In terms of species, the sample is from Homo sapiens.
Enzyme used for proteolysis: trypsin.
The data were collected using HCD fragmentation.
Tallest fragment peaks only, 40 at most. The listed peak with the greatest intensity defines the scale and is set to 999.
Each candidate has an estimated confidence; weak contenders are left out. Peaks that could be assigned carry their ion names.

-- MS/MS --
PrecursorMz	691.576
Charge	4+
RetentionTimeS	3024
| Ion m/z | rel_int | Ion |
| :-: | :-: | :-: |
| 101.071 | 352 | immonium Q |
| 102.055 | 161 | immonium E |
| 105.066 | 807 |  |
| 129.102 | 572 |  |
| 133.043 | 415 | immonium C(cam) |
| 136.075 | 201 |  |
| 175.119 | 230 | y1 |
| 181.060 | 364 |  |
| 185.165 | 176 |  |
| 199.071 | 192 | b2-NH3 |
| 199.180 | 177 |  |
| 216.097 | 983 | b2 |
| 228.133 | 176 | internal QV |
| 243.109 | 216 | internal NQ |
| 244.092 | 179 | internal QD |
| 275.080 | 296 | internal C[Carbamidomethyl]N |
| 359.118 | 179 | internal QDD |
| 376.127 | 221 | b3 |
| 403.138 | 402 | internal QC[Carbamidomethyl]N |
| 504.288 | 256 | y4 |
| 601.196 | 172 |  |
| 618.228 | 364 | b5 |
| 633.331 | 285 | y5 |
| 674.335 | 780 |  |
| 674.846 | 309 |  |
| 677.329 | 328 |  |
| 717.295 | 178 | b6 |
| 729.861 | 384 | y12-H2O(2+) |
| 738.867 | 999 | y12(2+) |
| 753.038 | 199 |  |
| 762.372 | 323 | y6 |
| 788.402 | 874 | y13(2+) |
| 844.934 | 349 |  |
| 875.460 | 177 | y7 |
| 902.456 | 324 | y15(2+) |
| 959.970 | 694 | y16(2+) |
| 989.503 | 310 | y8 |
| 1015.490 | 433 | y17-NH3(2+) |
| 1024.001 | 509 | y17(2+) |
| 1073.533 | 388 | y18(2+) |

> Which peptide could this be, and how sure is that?
SQC[Carbamidomethyl]NQVQDDLVETEKNLEESKNR (confidence 99%)

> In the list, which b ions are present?
b2, b3, b5 and b6.

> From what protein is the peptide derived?
Mitochondria-eating protein (SPATA18, Q8TC71), residues 133 to 155.

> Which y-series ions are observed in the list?
y1, y4, y5, y6, y7, y8, y12, y13, y15, y16, y17 and y18.